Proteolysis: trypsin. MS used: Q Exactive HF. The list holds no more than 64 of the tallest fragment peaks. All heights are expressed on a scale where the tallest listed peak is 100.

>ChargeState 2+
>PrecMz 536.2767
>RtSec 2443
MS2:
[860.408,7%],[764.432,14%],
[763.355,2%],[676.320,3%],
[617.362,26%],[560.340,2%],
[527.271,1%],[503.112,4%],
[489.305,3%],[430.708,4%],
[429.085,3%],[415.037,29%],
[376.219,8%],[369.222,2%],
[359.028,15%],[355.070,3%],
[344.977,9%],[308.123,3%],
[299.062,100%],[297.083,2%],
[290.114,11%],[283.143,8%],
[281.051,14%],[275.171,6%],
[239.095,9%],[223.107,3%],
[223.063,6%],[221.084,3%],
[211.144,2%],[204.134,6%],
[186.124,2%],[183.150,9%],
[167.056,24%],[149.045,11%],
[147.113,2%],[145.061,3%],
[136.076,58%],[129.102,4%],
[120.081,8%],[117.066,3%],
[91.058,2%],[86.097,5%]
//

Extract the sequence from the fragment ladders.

The uncharged mass of the precursor at m/z 536.2767 (2+) is 1070.539 Da.

y-ion ladder, read starting at the C-terminus, from H2O plus a proton (19.018):
y1 147.113: +128.095 = K
y2 204.134: +57.021 = G
y3 275.171: +71.037 = A
y4 376.219: +101.048 = T
y5 489.305: +113.086 = L/I
y6 560.340: +71.035 = A
y7 617.362: +57.022 = G
y8 764.432: +147.070 = F
What is left from the last y ion to MH+: 307.11 = a gap, perhaps C(+57.02) + F

Reading from the N-terminal end, the b series starts at a proton (1.007):
b2 145.061: +144.054 = a gap, perhaps G + S
b3 308.123: +163.062 = Y

Reading, N- to C-terminus: <gap 144.054>YFGALTAGK (unresolved stretches are given as masses). L is written for L/I.

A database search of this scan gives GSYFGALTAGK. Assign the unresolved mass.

Gap 144.054 -> GS (144.053)
Calculated mass 1070.540 Da; observed 1070.539 Da.

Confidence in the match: 0.99
Peak identities:
136.076 imm Y
617.362 y7
764.432 y8
290.114 b3-H2O
120.081 imm F
376.219 y4
275.171 y3
204.134 y2
86.097 imm L/I
129.102 y1-H2O
489.305 y5
145.061 b2
117.066 a2
308.123 b3
560.340 y6
147.113 y1
186.124 y2-H2O
527.271 parent-H2O++